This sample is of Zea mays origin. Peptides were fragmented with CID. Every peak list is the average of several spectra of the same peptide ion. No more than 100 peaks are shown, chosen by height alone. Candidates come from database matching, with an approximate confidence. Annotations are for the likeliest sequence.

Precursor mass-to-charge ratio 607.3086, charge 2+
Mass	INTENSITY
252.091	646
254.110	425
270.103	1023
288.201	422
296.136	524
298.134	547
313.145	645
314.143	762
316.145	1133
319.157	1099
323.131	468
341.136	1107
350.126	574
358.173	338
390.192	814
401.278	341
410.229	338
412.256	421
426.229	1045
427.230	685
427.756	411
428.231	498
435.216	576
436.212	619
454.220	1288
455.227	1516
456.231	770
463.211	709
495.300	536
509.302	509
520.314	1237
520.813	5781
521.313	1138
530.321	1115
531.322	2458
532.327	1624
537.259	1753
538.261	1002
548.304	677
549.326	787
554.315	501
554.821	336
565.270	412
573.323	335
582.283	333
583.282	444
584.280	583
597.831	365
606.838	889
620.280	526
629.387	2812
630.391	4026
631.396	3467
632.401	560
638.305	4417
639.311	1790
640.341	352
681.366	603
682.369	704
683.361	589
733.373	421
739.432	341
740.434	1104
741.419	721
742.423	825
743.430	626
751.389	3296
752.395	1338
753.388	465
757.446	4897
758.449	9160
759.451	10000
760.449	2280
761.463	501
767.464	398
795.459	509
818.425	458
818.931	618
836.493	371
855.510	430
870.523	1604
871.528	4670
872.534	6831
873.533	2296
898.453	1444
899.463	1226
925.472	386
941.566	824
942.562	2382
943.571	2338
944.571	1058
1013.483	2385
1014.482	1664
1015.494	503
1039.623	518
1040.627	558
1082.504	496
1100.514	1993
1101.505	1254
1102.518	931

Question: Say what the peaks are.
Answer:
- y(6), 638.305
- y(7), 751.389
- y(9), 1013.483
- y(10), 1100.514
- y(6) 13C, 639.311
- y(5), 537.259
- y(9) 13C, 1014.482
- y(8), 898.453
- y(7) 13C, 752.395
- y(10) 13C, 1101.505
- y(8) 13C, 899.463
- b(3), 316.145
- y(3), 319.157
- y(5) 13C, 538.261
- y(10) 13C2, 1102.518
- y(4), 390.192
- b(4), 463.211
- a(4), 435.216
- b(3)-18, 298.134
- y(9) 13C2, 1015.494
- y(10)-18, 1082.504
- y(7) 13C2, 753.388
- y(7)-18, 733.373

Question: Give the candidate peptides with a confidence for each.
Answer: LSDFLTFAN[Deamidated]GK - secure, 99%

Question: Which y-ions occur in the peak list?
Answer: y3, y4, y5, y6, y7, y8, y9 and y10.